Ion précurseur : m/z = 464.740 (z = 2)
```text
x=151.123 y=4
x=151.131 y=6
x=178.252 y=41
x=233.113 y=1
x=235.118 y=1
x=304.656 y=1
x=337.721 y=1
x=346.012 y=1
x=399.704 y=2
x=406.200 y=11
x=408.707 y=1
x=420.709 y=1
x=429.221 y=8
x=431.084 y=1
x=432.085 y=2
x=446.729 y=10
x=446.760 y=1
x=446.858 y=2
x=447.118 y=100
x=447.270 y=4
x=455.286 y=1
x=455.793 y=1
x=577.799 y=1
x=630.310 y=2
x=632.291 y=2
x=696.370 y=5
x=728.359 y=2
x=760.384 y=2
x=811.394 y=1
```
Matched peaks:
233.113: y2+
406.200: b8++
420.709: y8-NH3++
429.221: y8++
632.291: y6+
696.370: b7+
760.384: y7+
811.394: b8+
Top candidate: APKSPSQDV (90%)
Mods: none
Elemental formula: C39H65N11O15
Monoisotopic mass: 927.4662 Da
Intensity explained: 14%
Bond coverage: 5 of 8
Residues the ladder does not order: S4-Q7

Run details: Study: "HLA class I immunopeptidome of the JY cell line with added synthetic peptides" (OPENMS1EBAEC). The sample derives from Homo sapiens. Experimental condition: strain: JY cell line. The peptides were analyzed without enzymatic digestion. Fragmentation method: CID.